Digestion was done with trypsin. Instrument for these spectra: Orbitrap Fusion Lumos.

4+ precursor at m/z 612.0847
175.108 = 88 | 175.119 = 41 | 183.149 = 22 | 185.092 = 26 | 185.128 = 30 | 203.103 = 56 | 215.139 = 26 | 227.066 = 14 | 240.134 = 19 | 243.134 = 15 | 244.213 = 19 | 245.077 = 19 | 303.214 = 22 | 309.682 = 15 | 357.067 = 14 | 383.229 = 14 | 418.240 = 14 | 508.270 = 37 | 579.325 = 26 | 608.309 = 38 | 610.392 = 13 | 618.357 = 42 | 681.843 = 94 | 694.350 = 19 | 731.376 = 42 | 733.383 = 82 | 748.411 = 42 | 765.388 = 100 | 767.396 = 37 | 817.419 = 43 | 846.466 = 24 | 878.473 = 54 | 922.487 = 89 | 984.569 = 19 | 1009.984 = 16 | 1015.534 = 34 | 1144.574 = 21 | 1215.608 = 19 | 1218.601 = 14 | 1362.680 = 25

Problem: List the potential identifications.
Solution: TTTGLKPITAVFAEHIADEFKR (0.99)

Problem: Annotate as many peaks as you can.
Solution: y1 175.119, y2 303.214, y4 579.325, y5 694.350, y6 765.388, y7 878.473, y8 1015.534, y8++ 508.270, y9 1144.574, y10 1215.608, y10++ 608.309, y11 1362.680, y11++ 681.843, y12++ 731.376, y14++ 817.419, y16++ 922.487, y20+++ 748.411, b2 203.103, b10 984.569, b2-H2O 185.092, a2 175.108, int IA 185.128, int IT 215.139, int DE-H2O 227.066, int DE 245.077, int PITA 383.229

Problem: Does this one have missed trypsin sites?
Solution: The enzyme failed to cut after K21, giving a count of 1.

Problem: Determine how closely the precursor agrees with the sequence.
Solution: Compared with the calculated m/z (612.0839), the error amounts to +1.4 ppm.

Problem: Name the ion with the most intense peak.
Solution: Peak at m/z 765.388, assigned y6: the last 6 residues (ADEFKR), charge 1+.

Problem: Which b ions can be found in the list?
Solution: b2 and b10.